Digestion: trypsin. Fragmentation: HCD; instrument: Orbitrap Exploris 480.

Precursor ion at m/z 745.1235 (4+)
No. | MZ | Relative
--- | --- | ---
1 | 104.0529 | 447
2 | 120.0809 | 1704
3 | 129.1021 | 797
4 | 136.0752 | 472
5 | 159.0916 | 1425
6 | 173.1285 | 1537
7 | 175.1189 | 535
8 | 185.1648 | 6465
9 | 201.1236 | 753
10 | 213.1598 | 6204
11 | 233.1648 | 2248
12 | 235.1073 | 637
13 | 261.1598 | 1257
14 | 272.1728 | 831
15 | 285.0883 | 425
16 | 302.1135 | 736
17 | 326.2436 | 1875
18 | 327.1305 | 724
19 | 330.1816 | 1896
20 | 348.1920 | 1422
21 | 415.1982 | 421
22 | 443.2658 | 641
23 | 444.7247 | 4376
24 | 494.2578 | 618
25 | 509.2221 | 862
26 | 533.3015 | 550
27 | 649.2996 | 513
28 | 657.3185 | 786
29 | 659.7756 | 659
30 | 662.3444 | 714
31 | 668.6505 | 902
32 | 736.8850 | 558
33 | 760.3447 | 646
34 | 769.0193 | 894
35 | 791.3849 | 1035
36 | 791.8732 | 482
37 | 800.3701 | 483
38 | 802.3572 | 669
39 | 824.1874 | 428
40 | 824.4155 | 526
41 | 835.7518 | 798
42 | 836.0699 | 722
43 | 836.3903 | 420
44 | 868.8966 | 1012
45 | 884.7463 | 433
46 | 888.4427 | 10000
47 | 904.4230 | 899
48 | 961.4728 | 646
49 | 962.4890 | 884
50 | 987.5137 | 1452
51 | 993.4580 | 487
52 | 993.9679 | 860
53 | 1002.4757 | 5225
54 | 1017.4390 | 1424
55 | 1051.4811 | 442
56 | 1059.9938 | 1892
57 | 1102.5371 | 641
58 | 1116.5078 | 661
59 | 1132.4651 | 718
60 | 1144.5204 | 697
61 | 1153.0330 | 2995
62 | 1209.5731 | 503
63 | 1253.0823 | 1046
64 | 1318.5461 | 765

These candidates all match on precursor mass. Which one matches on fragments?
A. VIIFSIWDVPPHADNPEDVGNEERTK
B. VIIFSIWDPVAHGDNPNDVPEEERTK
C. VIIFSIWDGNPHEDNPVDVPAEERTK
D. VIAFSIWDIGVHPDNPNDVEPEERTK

B, namely VIIFSIWDPVAHGDNPNDVPEEERTK. In terms of matched b and y ions, the counts are 13 for A, 22 for B, 12 for C and 9 for D.

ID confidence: 99%
Ions assigned: imm(F) at 120.0809; y1-H2O+ at 129.1021; imm(W) at 159.0916; int(SI-CO) at 173.1285; a2+ at 185.1648; int(SI) at 201.1236; b2+ at 213.1598; int(IF-CO) at 233.1648; int(FS) at 235.1073; int(IF) at 261.1598; int(WD) at 302.1135; b3+ at 326.2436; int(DNP) at 327.1305; int(IFS-H2O) at 330.1816; int(IFS) at 348.1920; int(IWD) at 415.1982; y7++ at 444.7247; y8++ at 494.2578; y4+ at 533.3015; y11++ at 657.3185; y5+ at 662.3444; y18+++ at 668.6505; y20+++ at 769.0193; y6+ at 791.3849; y14++ at 800.3701; b15-NH3++ at 824.4155; y15++ at 868.8966; y23+++ at 884.7463; y7+ at 888.4427; y16++ at 904.4230; y8+ at 987.5137; y18-H2O++ at 993.4580; y18-NH3++ at 993.9679; y18++ at 1002.4757; y19-NH3++ at 1051.4811; y19++ at 1059.9938; y9+ at 1102.5371; y20-NH3++ at 1144.5204; y20++ at 1153.0330; y21++ at 1209.5731; y22++ at 1253.0823